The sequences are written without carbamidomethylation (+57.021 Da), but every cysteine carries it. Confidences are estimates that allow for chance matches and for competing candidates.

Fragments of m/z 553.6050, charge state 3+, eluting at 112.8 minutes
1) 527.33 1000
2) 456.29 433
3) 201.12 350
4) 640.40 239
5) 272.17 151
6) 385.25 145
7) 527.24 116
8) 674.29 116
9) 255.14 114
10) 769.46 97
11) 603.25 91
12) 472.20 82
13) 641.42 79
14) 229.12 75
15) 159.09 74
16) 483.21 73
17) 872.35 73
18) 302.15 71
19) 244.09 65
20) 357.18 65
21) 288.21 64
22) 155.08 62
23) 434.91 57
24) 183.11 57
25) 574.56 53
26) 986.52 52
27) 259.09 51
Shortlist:
1) DLQDMASEEIAALPR [99%]
PTMs: none | Elemental formula: C69H115N19O26S | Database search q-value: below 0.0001 | Protein: 28S ribosomal protein S14, mitochondrial (Mrps14, G3GZL8) | Protein positions: 66-80 | Protein's organism: Cricetulus griseus | Neutral mass: 1657.793 Da
Annotated peaks:
1) 527.33 1000 = y_5
2) 456.29 433 = y_4
3) 201.12 350 = a_2
4) 640.40 239 = y_6
5) 272.17 151 = y_2
6) 385.25 145 = y_3
7) 527.24 116 = unassigned
8) 674.29 116 = b_6
9) 255.14 114 = y_2-NH3
10) 769.46 97 = y_7
11) 603.25 91 = b_5
12) 472.20 82 = b_4
13) 641.42 79 = unassigned
14) 229.12 75 = b_2
15) 159.09 74 = unassigned
16) 483.21 73 = unassigned
17) 872.35 73 = b_8-H2O
18) 302.15 71 = unassigned
19) 244.09 65 = internal QD
20) 357.18 65 = b_3
21) 288.21 64 = unassigned
22) 155.08 62 = unassigned
23) 434.91 57 = unassigned
24) 183.11 57 = unassigned
25) 574.56 53 = unassigned
26) 986.52 52 = unassigned
27) 259.09 51 = internal EE

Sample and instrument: The sample was sourced from Cricetulus griseus. The sample: strain: CHO-K1 (monoclonal antibody producing); material: cells; medium: SFM-II; treatment: 37 °C (no shift). Enzyme: trypsin. Setup: Orbitrap Eclipse, HCD.